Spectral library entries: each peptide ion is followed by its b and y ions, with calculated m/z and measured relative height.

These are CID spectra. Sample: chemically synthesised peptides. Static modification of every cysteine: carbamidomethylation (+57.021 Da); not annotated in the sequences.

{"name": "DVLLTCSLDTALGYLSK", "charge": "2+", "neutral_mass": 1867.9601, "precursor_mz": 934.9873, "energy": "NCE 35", "peakList": [[328.187, 20, "b3"], [347.229, 50, "y3"], [441.271, 15, "b4"], [484.258, 1, "y9++"], [510.292, 37, "y4"], [542.318, 17, "b5"], [567.314, 100, "y5"], [584.316, 1, "y11++"], [664.332, 3, "y12++"], [680.398, 63, "y6"], [702.349, 9, "b6"], [714.856, 7, "y13++"], [751.435, 38, "y7"], [771.398, 30, "y14++"], [789.381, 9, "b7"], [827.940, 59, "y15++"], [852.483, 31, "y8"], [877.474, 1, "y16++"], [902.465, 27, "b8"], [967.509, 78, "y9"], [1017.492, 17, "b9"], [1080.594, 29, "y10"], [1118.540, 21, "b10"], [1167.626, 43, "y11"], [1189.577, 26, "b11"], [1302.661, 48, "b12"], [1327.656, 52, "y12"], [1359.682, 22, "b13"], [1428.704, 65, "y13"], [1522.746, 55, "b14"], [1541.788, 14, "y14"], [1635.830, 19, "b15"], [1654.872, 1, "y15"], [1722.862, 5, "b16"]]}

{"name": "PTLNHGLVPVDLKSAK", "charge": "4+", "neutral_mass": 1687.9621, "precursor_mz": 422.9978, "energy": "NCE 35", "peakList": [[147.113, 2, "y1"], [153.095, 1, "y3++"], [182.792, 1, "y5+++"], [199.108, 3, "b2"], [217.142, 2, "y4++"], [218.150, 1, "y2"], [221.134, 1, "y6+++"], [254.157, 1, "y7+++"], [273.684, 100, "y5++"], [282.150, 7, "b5++"], [286.508, 2, "y8+++"], [305.182, 10, "y3"], [310.661, 7, "b6++"], [312.192, 27, "b3"], [331.198, 1, "y6++"], [357.225, 1, "y10+++"], [367.203, 6, "b7++"], [376.233, 1, "y11+++"], [416.737, 12, "b8++"], [426.235, 1, "b4"], [429.258, 16, "y8++"], [433.277, 6, "y4"], [459.933, 1, "y13+++"], [462.270, 1, "b13+++"], [465.264, 5, "b9++"], [478.792, 10, "y9++"], [497.628, 14, "y14+++"], [514.959, 3, "b15+++"], [531.310, 22, "y15+++"], [546.361, 3, "y5"], [563.845, 14, "y11++"], [572.311, 41, "b11++"], [620.315, 1, "b6"], [628.854, 3, "b12++"], [632.375, 1, "y12++"], [661.388, 7, "y6"], [689.396, 1, "y13++"], [733.399, 5, "b7"], [736.417, 1, "b14++"], [760.456, 1, "y7"], [796.462, 1, "y15++"], [832.468, 23, "b8"], [857.509, 5, "y8"], [929.520, 1, "b9"], [956.578, 1, "y9"], [1126.683, 1, "y11"], [1143.616, 1, "b11"], [1256.700, 1, "b12"]]}

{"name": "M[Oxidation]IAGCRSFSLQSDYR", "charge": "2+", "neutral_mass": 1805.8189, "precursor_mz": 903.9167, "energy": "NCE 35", "peakList": [[261.127, 1, "b2"], [332.164, 2, "b3"], [338.182, 100, "y2"], [389.185, 1, "b4"], [453.209, 2, "y3"], [470.212, 1, "b8++"], [508.246, 1, "y8++"], [540.241, 3, "y4"], [549.216, 1, "b5"], [551.762, 1, "y9++"], [570.270, 1, "b10++"], [634.300, 3, "b11++"], [668.300, 4, "y5"], [705.317, 4, "b6"], [709.828, 2, "y11++"], [735.329, 1, "b13++"], [738.338, 3, "y12++"], [773.857, 6, "y13++"], [781.384, 3, "y6"], [792.349, 3, "b7"], [816.861, 1, "b14++"], [830.399, 5, "y14++"], [868.416, 19, "y7"], [939.418, 3, "b8"], [1015.484, 6, "y8"], [1026.450, 2, "b9"], [1102.516, 8, "y9"], [1139.534, 3, "b10"], [1258.617, 1, "y10"], [1267.592, 2, "b11"], [1354.624, 1, "b12"], [1418.648, 1, "y11"], [1469.651, 85, "b13"], [1475.670, 1, "y12"], [1546.707, 1, "y13"], [1632.714, 4, "b14"], [1659.791, 1, "y14"]]}

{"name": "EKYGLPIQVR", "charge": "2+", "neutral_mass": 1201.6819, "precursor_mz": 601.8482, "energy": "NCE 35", "peakList": [[175.119, 2, "y1"], [258.145, 6, "b2"], [274.187, 3, "y2"], [296.160, 1, "b5++"], [363.237, 1, "y6++"], [401.229, 1, "b7++"], [402.246, 4, "y3"], [421.208, 15, "b3"], [465.258, 1, "b8++"], [473.279, 3, "y8++"], [478.230, 3, "b4"], [515.330, 3, "y4"], [537.327, 11, "y9++"], [591.314, 18, "b5"], [612.383, 100, "y5"], [725.467, 9, "y6"], [782.488, 37, "y7"], [801.451, 1, "b7"], [929.509, 2, "b8"], [945.552, 58, "y8"], [1028.578, 4, "b9"], [1073.647, 1, "y9"]]}

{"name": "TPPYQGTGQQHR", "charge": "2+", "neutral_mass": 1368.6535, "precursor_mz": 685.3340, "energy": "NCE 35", "peakList": [[199.108, 2, "b2"], [296.160, 2, "b3"], [312.178, 4, "y2"], [440.236, 5, "y3"], [456.226, 2, "y8++"], [459.224, 4, "b4"], [537.757, 3, "y9++"], [568.295, 5, "y4"], [586.284, 76, "y10++"], [587.282, 52, "b5"], [598.278, 1, "b11++"], [625.316, 13, "y5"], [634.810, 100, "y11++"], [644.304, 3, "b6"], [726.364, 7, "y6"], [745.352, 2, "b7"], [783.386, 38, "y7"], [802.373, 1, "b8"], [911.444, 16, "y8"], [930.432, 2, "b9"], [1058.490, 3, "b10"], [1074.508, 12, "y9"], [1171.560, 52, "y10"], [1195.549, 6, "b11"], [1268.613, 1, "y11"]]}

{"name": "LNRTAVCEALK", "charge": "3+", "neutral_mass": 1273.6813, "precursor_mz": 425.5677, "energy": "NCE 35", "peakList": [[147.113, 5, "y1"], [166.121, 1, "y3++"], [192.621, 1, "b3++"], [228.134, 25, "b2"], [230.642, 1, "y4++"], [243.145, 4, "b4++"], [260.197, 4, "y2"], [278.664, 11, "b5++"], [310.657, 23, "y5++"], [328.198, 20, "b6++"], [331.234, 10, "y3"], [360.191, 40, "y6++"], [384.235, 8, "b3"], [395.710, 2, "y7++"], [408.213, 11, "b7++"], [446.234, 2, "y8++"], [460.277, 28, "y4"], [472.735, 4, "b8++"], [485.283, 5, "b4"], [508.253, 11, "b9++"], [524.284, 89, "y9++"], [556.320, 40, "b5"], [564.795, 7, "b10++"], [581.306, 96, "y10++"], [620.307, 100, "y5"], [655.389, 17, "b6"], [719.376, 23, "y6"], [790.413, 3, "y7"], [815.419, 1, "b7"], [891.460, 1, "y8"], [1015.499, 2, "b9"]]}

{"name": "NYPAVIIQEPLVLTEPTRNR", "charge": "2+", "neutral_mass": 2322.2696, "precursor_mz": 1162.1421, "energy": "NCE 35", "peakList": [[375.166, 2, "b3"], [445.263, 3, "y3"], [446.203, 3, "b4"], [545.272, 13, "b5"], [546.311, 7, "y4"], [643.363, 50, "y5"], [648.375, 19, "y11++"], [658.356, 15, "b6"], [712.896, 4, "y12++"], [771.440, 12, "b7"], [772.406, 9, "y6"], [776.926, 2, "y13++"], [833.468, 15, "y14++"], [873.454, 7, "y7"], [890.010, 7, "y15++"], [899.499, 7, "b8"], [975.063, 3, "y17++"], [986.538, 12, "y8"], [1028.541, 22, "b9"], [1085.606, 6, "y9"], [1105.121, 29, "y19++"], [1125.594, 1, "b10"], [1198.690, 1, "y10"], [1238.678, 3, "b11"], [1295.743, 100, "y11"], [1337.746, 5, "b12"], [1424.786, 11, "y12"], [1450.830, 3, "b13"], [1551.878, 1, "b14"], [1552.844, 8, "y13"], [1665.928, 9, "y14"], [1680.921, 3, "b15"], [1777.974, 1, "b16"], [1779.012, 5, "y15"], [1878.081, 1, "y16"], [1949.118, 1, "y17"]]}

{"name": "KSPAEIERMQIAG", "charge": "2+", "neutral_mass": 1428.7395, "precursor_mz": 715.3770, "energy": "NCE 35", "peakList": [[216.134, 3, "b2"], [260.160, 5, "y3"], [313.187, 1, "b3"], [338.184, 1, "y6++"], [378.200, 1, "b7++"], [384.224, 2, "b4"], [388.219, 1, "y4"], [456.251, 2, "b8++"], [459.247, 1, "y8++"], [513.267, 11, "b5"], [519.260, 2, "y5"], [521.771, 15, "b9++"], [559.287, 1, "y10++"], [585.800, 36, "b10++"], [607.814, 45, "y11++"], [626.351, 5, "b6"], [642.342, 100, "b11++"], [651.330, 14, "y12++"], [675.361, 14, "y6"], [677.861, 55, "b12++"], [755.393, 5, "b7"], [804.403, 22, "y7"], [911.495, 5, "b8"], [917.487, 25, "y8"], [1042.535, 15, "b9"], [1046.530, 17, "y9"], [1117.567, 8, "y10"], [1170.594, 7, "b10"], [1214.620, 69, "y11"], [1283.678, 7, "b11"], [1301.652, 24, "y12"]]}

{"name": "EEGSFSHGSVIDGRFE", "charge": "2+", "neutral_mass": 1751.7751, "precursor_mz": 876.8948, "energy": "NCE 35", "peakList": [[259.092, 1, "b2"], [295.129, 2, "y2"], [316.114, 1, "b3"], [403.146, 1, "b4"], [416.167, 1, "b8++"], [451.230, 2, "y3"], [490.246, 2, "y9++"], [508.251, 100, "y4"], [509.217, 16, "b10++"], [550.214, 3, "b5"], [558.775, 10, "y10++"], [602.291, 7, "y11++"], [623.273, 32, "b12++"], [623.278, 32, "y5"], [637.246, 1, "b6"], [651.784, 1, "b13++"], [675.826, 8, "y12++"], [719.341, 7, "y13++"], [729.834, 15, "b14++"], [736.362, 29, "y6"], [747.852, 55, "y14++"], [774.305, 17, "b7"], [803.368, 19, "b15++"], [812.374, 17, "y15++"], [831.327, 8, "b8"], [835.431, 16, "y7"], [918.359, 6, "b9"], [922.463, 20, "y8"], [979.484, 88, "y9"], [1017.427, 11, "b10"], [1116.543, 36, "y10"], [1130.511, 14, "b11"], [1203.575, 28, "y11"], [1245.538, 46, "b12"], [1302.560, 1, "b13"], [1350.644, 5, "y12"], [1437.676, 1, "y13"], [1458.661, 1, "b14"], [1494.697, 1, "y14"], [1605.729, 1, "b15"], [1623.740, 1, "y15"]]}

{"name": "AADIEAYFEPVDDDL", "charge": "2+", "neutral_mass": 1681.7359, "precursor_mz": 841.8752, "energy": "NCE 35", "peakList": [[247.129, 1, "y2"], [258.108, 1, "b3"], [362.156, 1, "y3"], [371.193, 5, "b4"], [477.183, 2, "y4"], [500.235, 3, "b5"], [571.272, 100, "b6"], [576.251, 1, "y5"], [673.304, 36, "y6"], [734.336, 11, "b7"], [802.346, 22, "y7"], [881.404, 19, "b8"], [949.415, 15, "y8"], [1010.447, 36, "b9"], [1107.499, 1, "b10"], [1112.478, 16, "y9"], [1183.515, 4, "y10"], [1206.568, 4, "b11"], [1312.558, 2, "y11"], [1321.595, 1, "b12"], [1425.642, 1, "y12"], [1436.622, 1, "b13"], [1551.649, 1, "b14"]]}